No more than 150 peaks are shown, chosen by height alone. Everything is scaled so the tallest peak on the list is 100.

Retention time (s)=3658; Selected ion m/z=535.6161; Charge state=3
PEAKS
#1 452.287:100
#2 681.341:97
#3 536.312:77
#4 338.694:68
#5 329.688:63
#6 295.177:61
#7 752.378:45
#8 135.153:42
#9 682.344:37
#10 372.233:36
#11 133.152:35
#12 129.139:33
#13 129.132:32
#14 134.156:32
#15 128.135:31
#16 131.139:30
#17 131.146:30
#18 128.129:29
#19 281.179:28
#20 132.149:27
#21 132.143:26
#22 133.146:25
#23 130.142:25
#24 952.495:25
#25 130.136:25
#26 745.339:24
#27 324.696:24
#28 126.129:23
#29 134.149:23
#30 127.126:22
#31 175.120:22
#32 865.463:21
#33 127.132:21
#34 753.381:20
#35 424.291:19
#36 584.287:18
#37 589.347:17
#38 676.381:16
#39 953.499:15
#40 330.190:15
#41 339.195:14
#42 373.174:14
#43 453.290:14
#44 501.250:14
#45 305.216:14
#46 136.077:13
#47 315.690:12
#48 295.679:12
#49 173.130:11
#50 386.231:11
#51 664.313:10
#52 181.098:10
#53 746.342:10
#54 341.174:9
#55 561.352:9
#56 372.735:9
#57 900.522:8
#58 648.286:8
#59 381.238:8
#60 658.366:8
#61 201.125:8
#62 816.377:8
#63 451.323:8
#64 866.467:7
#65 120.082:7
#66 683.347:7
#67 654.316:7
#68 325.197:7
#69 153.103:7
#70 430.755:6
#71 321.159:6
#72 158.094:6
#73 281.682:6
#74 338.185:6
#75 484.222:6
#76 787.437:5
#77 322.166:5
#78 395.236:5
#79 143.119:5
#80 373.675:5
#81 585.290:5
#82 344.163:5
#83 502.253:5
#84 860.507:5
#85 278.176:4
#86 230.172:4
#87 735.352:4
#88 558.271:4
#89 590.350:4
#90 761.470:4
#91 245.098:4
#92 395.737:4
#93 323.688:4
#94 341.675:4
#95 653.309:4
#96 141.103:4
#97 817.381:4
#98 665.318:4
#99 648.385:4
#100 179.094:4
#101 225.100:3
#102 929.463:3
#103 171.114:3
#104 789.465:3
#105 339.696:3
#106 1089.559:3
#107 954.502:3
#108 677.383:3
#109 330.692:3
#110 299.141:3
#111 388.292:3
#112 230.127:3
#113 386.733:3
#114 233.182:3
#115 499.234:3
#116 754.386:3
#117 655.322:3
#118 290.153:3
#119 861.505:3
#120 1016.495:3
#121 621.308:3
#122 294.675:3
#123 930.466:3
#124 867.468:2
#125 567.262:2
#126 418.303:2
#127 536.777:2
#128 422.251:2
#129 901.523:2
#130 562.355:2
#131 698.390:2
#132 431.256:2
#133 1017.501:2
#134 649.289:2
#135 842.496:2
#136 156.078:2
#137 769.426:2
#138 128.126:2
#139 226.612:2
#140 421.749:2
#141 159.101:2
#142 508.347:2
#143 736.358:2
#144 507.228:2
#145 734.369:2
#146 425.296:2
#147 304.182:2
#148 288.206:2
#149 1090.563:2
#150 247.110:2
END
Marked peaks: 175.12: y1 +R | 338.19: y2 +Y | 501.25: y3 +Y | 648.29: y4 +M[Oxidation] | 745.34: y5 +P | 373.17: y5++ | 816.38: y6 +A | 929.46: y7 +L | 1016.50: y8 +S | 452.29: b1 +[TMTpro]-F | 589.35: b2 +H | 295.18: b2++ | 676.38: b3 +S | 338.69: b3++ | 789.47: b4 +L | 395.24: b4++ | 860.51: b5 +A | 430.76: b5++ | 158.09: y1-NH3 | 321.16: y2-NH3 | 484.22: y3-NH3 | 584.29: y4-CH4SO | 681.34: y5-CH4SO | 341.17: y5-CH4SO++ | 752.38: y6-CH4SO | 865.46: y7-CH4SO | 952.50: y8-CH4SO | 1089.56: y9-CH4SO | 658.37: b3-H2O | 329.69: b3-H2O++ | 386.23: b4-H2O++ | 842.50: b5-H2O | 421.75: b5-H2O++ | 424.29: a1 | 561.35: a2 | 648.39: a3 | 761.47: a4 | 173.13: internal-SL-CO | 201.13: internal-SL | 225.10: internal-HS | 245.10: internal-PM[Oxidation] | 120.08: F immonium | 136.08: Y immonium | 305.22: tag ion | 126.13: reporter | 127.13: reporter | 127.13: reporter | 128.13: reporter | 128.13: reporter | 128.14: reporter | 129.13: reporter | 129.14: reporter | 130.14: reporter | 130.14: reporter | 131.14: reporter | 131.15: reporter | 132.14: reporter | 132.15: reporter | 133.15: reporter | 133.15: reporter | 134.15: reporter | 134.16: reporter | 135.15: reporter | 295.68: b2++ isotope | 330.19: b3-H2O++ isotope | 330.69: b3-H2O++ 2nd isotope | 339.20: b3++ isotope | 339.70: b3++ 2nd isotope | 341.68: y5-CH4SO++ isotope | 373.68: y5++ isotope | 386.73: b4-H2O++ isotope | 395.74: b4++ isotope | 425.30: a1 isotope | 431.26: b5++ isotope | 453.29: b1 isotope | 502.25: y3 isotope | 562.36: a2 isotope | 585.29: y4-CH4SO isotope | 590.35: b2 isotope | 649.29: y4 isotope | 677.38: b3 isotope | 682.34: y5-CH4SO isotope | 683.35: y5-CH4SO 2nd isotope | 746.34: y5 isotope | 753.38: y6-CH4SO isotope | 754.39: y6-CH4SO 2nd isotope | 817.38: y6 isotope | 861.51: b5 isotope | 866.47: y7-CH4SO isotope | 867.47: y7-CH4SO 2nd isotope | 930.47: y7 isotope | 953.50: y8-CH4SO isotope | 954.50: y8-CH4SO 2nd isotope | 1017.50: y8 isotope | 1090.56: y9-CH4SO isotope
Shortlist:
#1 [TMTpro]-FHSLAPM[Oxidation]YYR: 0.99
Modified residues: a TMTpro tag on the N-terminus and oxidation on M7
Chemical formula: C69[13C]7H110N16[15N]2O18S
Monoisotopic mass: 1603.8142 Da
Explained intensity: 80%
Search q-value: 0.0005
Neutral mass: 1603.826 Da
Order taken from the database: none

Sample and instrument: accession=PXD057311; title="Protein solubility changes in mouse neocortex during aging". The sample material stems from Mus musculus. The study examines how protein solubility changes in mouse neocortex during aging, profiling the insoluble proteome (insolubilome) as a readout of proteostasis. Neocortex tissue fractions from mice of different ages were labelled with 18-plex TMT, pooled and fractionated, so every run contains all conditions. Sample conditions: run type: fraction series; material: neocortex; fraction: basic pH fraction 20. Peptides were generated by digestion with trypsin. Run on Orbitrap Exploris 480, fragmented with HCD.